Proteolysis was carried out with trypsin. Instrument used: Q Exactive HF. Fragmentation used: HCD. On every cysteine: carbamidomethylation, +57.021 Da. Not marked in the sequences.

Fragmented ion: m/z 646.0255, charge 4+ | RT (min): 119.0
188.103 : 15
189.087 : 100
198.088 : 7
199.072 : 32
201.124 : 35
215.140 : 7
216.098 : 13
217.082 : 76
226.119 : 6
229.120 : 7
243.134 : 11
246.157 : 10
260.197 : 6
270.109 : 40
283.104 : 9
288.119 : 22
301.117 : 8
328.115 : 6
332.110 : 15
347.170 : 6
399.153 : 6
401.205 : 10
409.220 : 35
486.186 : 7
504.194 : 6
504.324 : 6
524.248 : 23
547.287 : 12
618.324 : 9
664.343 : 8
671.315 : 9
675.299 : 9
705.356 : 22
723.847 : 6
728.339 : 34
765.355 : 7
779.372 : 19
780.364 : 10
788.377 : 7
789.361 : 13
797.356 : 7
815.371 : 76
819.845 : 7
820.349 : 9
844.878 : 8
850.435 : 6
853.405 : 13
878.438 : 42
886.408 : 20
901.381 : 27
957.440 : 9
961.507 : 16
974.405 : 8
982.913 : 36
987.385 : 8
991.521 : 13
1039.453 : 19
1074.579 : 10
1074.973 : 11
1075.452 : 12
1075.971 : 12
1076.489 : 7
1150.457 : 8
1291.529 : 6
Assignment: SEDTALYYCARSPYYAMNYWG (probable)
PTMs: only the fixed ones | Calculated monoisotopic mass: 2580.0726 Da | Intensity explained: 39% | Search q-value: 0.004 | Peptide ends: one end was not made by the enzyme | Residues whose order the peaks leave open: S1-E2, C9-G21
Assignments:
  189.087 a2+
  199.072 b2-H2O+
  217.082 b2+
  270.109 internal-DTA-H2O
  288.119 internal-DTA
  332.110 b3+
  401.205 internal-DTAL
  486.186 b5-H2O+
  504.194 b5+
  819.845 y13++
  820.349 y13++ iso1
  901.381 y14++
  974.405 y15-NH3++
  982.913 y15++
  1039.453 y16++
  1074.973 y17++